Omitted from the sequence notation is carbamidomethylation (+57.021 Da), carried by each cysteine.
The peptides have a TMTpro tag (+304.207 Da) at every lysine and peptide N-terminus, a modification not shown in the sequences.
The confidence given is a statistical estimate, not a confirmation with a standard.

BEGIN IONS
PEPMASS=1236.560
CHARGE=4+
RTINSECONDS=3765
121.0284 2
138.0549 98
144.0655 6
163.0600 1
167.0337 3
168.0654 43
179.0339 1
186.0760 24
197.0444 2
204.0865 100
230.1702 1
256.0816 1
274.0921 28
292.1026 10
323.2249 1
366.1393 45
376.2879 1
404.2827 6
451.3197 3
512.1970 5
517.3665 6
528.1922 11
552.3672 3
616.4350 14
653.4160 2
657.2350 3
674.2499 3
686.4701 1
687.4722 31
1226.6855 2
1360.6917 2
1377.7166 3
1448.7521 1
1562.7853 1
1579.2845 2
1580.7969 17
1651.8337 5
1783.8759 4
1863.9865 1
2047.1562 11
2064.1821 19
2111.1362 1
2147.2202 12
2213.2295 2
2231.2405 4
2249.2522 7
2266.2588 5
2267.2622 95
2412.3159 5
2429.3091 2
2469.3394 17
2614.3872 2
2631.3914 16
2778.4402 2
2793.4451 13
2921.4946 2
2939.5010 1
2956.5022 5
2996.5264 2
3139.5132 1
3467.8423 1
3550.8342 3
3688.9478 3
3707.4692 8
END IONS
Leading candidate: VLVAPPSEEAN(HexNAc5Hex7Fuc1NeuAc2)TTK at M+1
Confidence in the match: highly likely, 90%
Could also be: none
Mods: an N-glycan of composition HexNAc5Hex7Fuc1NeuAc2 on N11 | Calculated mass: 4941.1913 Da | Matched intensity: 77% | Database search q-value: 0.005 | Measured neutral mass: 4942.211 Da (M+1 peak) | Order not shown by the fragments: P5-E9, A10-N11
Fragment assignments:
ion	m/z
ox HexNAc fragment	138.0549
ox HexNAc fragment	144.0655
ox HexNAc-2H2O	168.0654
ox HexNAc-H2O	186.0760
ox HexNAc	204.0865
ox NeuAc-H2O	274.0921
ox NeuAc	292.1026
ox HexHexNAc	366.1393
a1	376.2879
b1	404.2827
y1	451.3197
ox HexHexNAcFuc	512.1970
b2	517.3665
ox Hex2HexNAc	528.1922
y2	552.3672
b3	616.4350
y3	653.4160
ox HexHexNAcNeuAc	657.2350
b4	687.4722
b9	1226.6855
y10-NH3	1360.6917
y10	1377.7166
y11	1448.7521
Y0	2064.1821
Y1	2267.2622
Y5	2956.5022

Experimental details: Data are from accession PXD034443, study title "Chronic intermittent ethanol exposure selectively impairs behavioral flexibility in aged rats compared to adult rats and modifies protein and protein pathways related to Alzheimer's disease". Sample origin: Rattus norvegicus. Sample conditions: material: hippocampus; time: young adult (8 weeks old at start); tmt mix: ethanol gavage and water gavage rats; fraction: 23. Protein cleavage by trypsin. The mass spectrometer used for acquisition was Q Exactive HF.